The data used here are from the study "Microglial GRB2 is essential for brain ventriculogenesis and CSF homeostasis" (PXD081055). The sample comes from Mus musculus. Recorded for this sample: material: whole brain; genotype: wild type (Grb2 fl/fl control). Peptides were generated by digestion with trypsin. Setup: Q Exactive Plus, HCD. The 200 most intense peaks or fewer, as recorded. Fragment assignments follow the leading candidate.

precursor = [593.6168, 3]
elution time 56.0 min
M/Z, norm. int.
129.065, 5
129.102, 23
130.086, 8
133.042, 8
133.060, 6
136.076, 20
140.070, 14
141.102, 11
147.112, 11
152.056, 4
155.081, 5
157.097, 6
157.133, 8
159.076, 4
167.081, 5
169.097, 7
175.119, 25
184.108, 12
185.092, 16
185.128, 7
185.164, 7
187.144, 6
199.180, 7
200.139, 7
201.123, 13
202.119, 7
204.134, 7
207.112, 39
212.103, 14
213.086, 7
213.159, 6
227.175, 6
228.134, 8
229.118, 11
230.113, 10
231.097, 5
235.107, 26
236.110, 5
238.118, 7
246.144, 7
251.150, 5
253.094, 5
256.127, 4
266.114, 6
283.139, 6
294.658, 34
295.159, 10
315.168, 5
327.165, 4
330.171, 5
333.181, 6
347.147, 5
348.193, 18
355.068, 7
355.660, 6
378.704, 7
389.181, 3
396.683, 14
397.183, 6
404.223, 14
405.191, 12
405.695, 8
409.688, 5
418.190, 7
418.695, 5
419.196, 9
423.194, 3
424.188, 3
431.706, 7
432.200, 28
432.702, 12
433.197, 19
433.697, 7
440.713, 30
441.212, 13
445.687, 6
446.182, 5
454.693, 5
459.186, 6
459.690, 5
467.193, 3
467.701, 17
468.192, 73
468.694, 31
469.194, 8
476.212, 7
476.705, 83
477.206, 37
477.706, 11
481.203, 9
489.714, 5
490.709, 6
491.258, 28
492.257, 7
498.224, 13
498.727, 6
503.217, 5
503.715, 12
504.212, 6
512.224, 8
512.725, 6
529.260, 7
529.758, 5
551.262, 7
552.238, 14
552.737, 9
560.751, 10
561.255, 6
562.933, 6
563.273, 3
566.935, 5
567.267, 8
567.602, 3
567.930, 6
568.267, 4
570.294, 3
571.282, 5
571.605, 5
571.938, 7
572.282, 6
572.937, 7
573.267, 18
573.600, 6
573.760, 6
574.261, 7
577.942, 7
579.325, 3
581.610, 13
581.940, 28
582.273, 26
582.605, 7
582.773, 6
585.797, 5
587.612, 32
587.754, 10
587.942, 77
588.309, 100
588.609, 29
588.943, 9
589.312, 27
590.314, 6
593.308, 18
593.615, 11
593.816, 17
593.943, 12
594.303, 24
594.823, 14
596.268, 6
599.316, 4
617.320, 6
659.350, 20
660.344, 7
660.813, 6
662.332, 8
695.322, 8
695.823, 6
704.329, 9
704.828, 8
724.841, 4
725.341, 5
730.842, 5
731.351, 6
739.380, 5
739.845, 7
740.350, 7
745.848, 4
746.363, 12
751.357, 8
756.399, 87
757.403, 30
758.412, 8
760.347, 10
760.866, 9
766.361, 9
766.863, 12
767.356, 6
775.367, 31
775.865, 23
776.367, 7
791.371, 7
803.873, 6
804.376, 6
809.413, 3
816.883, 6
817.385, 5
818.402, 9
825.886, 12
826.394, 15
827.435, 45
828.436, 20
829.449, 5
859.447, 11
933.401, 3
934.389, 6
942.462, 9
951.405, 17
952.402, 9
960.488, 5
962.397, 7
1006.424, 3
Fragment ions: 175.12 (y1) | 404.22 (y4) | 491.26 (y5) | 588.31 (y6) | 294.66 (y6^2) | 659.35 (y7) | 756.40 (y8) | 378.70 (y8^2) | 827.44 (y9) | 490.71 (y10^2) | 660.81 (y14^2) | 704.33 (y15^2) | 739.85 (y16^2) | 775.37 (y17^2) | 825.89 (y18^2) | 230.11 (b2) | 570.29 (y6-H2O) | 571.28 (y6-NH3) | 739.38 (y8-NH3) | 962.40 (y10-H2O) | 695.32 (y15-H2O^2) | 730.84 (y16-H2O^2) | 766.36 (y17-H2O^2) | 816.88 (y18-H2O^2) | 212.10 (b2-H2O) | 213.09 (b2-NH3) | 283.14 (b3-H2O) | 934.39 (b10-H2O) | 1006.42 (b11-NH3) | 202.12 (a2) | 587.61 (parent-H2O^3) | 587.94 (parent-NH3^3) | 593.62 (parent^3) | 238.12 (internal APS-H2O) | 256.13 (internal APS) | 327.17 (internal APSA) | 295.16 (y6^2 isotope) | 492.26 (y5 isotope) | 589.31 (y6 isotope) | 590.31 (y6 2nd isotope) | 695.82 (y15-H2O^2 isotope) | 704.83 (y15^2 isotope) | 740.35 (y16^2 isotope) | 757.40 (y8 isotope) | 758.41 (y8 2nd isotope) | 766.86 (y17-H2O^2 isotope) | 775.87 (y17^2 isotope) | 776.37 (y17^2 2nd isotope) | 817.39 (y18-H2O^2 isotope) | 826.39 (y18^2 isotope) | 828.44 (y9 isotope)
Leading candidate: QTAASAGLVDAPAPSAASR with a calcium ion in place of two protons (+37.947 Da) (unlocalised)
Confidence: 90%
Observed mass: 1777.829 Da